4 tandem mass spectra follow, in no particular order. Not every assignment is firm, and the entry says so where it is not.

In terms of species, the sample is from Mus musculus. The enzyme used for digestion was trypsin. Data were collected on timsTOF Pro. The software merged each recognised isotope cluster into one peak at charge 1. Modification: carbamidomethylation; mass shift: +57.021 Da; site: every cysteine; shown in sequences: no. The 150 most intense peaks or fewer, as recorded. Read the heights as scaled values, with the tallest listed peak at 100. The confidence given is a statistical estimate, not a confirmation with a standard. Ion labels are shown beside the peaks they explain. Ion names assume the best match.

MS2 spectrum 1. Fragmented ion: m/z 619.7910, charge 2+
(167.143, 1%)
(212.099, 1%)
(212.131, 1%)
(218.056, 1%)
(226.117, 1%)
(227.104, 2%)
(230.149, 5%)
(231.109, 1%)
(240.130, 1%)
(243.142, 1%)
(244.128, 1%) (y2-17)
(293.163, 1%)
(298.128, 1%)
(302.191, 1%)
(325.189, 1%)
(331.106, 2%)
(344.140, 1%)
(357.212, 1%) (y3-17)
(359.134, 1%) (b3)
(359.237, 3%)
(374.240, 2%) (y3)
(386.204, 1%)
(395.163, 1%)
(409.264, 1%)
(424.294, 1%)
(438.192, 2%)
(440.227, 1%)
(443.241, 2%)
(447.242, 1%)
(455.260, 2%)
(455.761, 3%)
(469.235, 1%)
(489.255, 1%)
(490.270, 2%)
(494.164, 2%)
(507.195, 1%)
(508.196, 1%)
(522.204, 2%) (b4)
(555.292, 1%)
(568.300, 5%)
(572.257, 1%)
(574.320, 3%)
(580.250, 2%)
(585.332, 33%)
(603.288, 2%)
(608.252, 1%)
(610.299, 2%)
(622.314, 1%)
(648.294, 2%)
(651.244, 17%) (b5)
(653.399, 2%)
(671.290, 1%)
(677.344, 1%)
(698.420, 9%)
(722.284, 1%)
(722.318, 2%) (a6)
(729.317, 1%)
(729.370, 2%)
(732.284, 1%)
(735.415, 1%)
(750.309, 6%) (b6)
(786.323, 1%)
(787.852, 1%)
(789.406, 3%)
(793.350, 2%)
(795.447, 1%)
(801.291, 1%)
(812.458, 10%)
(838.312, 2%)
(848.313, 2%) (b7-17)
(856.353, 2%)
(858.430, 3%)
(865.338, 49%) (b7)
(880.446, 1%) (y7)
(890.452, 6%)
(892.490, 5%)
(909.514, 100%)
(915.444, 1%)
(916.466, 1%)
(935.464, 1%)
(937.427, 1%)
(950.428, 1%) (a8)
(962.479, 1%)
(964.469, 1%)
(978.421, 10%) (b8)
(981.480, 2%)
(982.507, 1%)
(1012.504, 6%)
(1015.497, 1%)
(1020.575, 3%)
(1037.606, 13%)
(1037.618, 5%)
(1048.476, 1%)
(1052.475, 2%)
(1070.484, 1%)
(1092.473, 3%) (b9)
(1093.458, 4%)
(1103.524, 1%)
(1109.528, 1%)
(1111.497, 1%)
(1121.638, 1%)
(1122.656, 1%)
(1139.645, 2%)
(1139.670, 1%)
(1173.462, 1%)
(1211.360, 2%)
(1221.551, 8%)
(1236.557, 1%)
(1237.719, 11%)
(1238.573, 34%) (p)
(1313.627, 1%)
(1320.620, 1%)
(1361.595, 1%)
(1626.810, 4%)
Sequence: M[+15.9949]QT[-18.0106]YEVDLNK (70%); alternatively M[+15.9949]QTYE[-18.0106]VDLNK (10%); alternatively other (20%)
Same sequence; the site is what is uncertain.

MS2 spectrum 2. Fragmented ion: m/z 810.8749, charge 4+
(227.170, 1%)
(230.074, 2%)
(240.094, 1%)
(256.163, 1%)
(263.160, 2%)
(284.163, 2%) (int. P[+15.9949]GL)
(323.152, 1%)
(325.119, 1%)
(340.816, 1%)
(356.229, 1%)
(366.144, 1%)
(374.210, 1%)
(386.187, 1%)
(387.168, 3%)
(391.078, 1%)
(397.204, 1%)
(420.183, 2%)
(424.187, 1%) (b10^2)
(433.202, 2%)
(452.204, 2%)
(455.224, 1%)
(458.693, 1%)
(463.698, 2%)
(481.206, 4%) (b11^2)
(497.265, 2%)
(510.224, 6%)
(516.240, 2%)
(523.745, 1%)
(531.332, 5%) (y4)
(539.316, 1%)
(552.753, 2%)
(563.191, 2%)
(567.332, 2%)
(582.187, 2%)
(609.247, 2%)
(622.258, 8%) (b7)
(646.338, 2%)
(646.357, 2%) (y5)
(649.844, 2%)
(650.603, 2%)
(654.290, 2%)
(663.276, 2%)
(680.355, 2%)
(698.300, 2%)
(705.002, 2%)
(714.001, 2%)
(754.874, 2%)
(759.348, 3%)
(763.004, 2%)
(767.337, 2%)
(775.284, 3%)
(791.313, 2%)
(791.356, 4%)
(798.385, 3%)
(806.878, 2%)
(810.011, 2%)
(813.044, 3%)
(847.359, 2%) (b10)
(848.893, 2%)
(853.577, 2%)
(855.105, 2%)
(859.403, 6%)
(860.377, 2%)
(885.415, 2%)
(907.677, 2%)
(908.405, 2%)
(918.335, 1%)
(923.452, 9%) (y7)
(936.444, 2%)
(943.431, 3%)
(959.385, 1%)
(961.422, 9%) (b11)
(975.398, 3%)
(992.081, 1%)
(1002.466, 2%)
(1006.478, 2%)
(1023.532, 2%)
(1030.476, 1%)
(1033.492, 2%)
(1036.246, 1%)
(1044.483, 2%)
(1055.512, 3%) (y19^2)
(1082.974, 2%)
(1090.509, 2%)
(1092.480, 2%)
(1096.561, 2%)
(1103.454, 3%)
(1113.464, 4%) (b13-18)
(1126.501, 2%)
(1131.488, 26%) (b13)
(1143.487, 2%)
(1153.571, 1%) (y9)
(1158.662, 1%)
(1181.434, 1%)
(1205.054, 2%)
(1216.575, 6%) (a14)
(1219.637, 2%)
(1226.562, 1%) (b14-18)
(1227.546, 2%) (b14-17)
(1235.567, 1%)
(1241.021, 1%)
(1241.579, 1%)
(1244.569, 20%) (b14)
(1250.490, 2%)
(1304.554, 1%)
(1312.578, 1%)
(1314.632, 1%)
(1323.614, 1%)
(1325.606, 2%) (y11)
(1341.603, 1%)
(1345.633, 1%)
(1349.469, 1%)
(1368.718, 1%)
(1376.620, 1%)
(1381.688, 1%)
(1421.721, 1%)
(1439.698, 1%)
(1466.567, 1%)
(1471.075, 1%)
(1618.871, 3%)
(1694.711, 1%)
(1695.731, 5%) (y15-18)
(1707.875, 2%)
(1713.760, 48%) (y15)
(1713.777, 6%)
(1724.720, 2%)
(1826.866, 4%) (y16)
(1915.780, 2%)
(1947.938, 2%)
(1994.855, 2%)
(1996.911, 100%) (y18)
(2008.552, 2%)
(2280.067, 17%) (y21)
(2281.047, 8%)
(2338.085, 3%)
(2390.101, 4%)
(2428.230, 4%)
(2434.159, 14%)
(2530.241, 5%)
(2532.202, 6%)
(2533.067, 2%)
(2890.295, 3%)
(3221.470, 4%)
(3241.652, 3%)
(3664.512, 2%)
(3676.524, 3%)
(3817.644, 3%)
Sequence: GHP[+15.9949]GSP[+15.9949]GPAGNP[+15.9949]GLP[+15.9949]GLP[+15.9949]GSMGDMVNYDDIKR (30%); alternatively GHP[+15.9949]GSP[+15.9949]GPAGNP[+15.9949]GLP[+15.9949]GLPGSM[+15.9949]GDMVNYDDIKR (5%); alternatively other (65%)
Same sequence; the site is what is uncertain.

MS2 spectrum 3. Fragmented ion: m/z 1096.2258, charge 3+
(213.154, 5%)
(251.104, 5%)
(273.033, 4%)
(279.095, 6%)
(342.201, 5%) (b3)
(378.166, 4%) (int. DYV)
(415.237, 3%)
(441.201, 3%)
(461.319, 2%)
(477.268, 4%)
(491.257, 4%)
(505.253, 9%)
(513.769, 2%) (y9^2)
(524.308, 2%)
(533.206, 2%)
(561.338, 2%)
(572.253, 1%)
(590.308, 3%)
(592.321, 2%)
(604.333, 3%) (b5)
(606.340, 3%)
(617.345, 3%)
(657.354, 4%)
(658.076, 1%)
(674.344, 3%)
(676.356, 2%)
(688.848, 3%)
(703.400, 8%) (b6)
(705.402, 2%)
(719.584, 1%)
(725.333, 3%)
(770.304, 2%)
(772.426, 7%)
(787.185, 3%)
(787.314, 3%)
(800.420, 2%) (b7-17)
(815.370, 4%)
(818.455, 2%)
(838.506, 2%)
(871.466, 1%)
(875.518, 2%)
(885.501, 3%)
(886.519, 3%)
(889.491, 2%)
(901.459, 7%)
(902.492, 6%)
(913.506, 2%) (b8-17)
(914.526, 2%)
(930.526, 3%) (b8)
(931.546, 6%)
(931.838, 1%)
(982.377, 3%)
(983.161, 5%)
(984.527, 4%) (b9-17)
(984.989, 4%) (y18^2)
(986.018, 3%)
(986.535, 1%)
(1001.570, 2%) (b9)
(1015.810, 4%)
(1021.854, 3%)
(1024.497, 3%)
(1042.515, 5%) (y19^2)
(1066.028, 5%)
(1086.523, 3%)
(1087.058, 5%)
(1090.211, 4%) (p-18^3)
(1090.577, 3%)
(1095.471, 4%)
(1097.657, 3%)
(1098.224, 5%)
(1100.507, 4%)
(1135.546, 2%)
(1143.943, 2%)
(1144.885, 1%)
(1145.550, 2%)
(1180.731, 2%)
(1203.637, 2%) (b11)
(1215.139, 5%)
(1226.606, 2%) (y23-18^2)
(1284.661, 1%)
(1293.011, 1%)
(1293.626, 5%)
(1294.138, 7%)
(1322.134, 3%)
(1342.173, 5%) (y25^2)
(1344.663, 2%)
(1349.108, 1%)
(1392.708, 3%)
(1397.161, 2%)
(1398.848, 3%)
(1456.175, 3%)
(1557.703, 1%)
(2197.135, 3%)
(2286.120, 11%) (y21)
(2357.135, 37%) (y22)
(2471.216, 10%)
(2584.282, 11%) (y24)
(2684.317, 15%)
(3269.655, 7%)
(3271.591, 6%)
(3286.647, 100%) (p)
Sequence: LLDYVVNIADSN[+0.9840]GNTALHYSVSHANFPVVR (45%); alternatively LLDYVVNIADSNGNTALHYSVSHAN[+0.9840]FPVVR (5%); alternatively other (50%)
Same sequence; the site is what is uncertain.

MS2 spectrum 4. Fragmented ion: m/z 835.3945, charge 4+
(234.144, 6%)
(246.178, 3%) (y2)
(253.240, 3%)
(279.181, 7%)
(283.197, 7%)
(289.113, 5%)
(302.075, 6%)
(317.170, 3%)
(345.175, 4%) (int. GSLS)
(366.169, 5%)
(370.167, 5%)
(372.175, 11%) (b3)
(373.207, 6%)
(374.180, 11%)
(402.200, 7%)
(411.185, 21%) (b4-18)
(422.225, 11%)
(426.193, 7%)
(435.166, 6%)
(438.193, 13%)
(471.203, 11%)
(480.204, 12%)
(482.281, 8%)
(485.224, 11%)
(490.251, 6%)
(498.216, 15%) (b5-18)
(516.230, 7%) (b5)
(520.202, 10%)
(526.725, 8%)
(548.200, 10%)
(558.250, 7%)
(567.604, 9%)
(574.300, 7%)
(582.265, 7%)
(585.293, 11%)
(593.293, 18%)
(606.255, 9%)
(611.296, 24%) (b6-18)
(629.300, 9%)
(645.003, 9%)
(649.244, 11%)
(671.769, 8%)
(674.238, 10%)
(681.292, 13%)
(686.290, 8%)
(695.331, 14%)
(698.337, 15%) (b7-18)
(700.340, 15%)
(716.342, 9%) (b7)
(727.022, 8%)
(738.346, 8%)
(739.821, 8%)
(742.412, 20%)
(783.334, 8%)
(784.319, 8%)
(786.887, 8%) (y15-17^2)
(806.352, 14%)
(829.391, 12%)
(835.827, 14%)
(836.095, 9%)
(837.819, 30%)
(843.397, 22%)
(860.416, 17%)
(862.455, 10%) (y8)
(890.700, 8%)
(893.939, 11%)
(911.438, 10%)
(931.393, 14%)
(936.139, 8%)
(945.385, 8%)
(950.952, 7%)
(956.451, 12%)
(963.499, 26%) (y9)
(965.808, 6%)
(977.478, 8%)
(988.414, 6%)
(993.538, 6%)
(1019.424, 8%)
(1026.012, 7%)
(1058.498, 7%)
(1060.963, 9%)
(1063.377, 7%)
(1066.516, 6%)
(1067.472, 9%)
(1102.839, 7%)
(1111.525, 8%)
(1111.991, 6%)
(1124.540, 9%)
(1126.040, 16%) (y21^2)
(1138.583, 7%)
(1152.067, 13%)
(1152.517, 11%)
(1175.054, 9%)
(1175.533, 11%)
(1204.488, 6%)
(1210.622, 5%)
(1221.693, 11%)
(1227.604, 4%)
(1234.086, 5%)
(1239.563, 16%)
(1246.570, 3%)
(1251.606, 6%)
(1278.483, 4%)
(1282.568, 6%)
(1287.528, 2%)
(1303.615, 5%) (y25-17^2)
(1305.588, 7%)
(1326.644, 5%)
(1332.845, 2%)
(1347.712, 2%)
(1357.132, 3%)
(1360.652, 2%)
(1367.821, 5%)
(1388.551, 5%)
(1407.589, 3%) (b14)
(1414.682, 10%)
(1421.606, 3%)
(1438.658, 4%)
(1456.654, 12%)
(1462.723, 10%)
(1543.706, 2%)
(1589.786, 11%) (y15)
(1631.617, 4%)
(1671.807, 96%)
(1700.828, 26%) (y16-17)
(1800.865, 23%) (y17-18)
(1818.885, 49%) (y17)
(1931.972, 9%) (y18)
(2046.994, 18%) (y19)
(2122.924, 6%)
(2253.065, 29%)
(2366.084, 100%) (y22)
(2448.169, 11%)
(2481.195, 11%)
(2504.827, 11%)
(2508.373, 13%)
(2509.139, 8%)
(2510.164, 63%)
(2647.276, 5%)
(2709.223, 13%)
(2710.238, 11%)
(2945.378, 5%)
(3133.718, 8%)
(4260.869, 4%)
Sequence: ELEGSLSGSIN[+0.9840]GM[+15.9949]DITQEGGHFVTGGHDHLVK (85%); alternatively other (15%)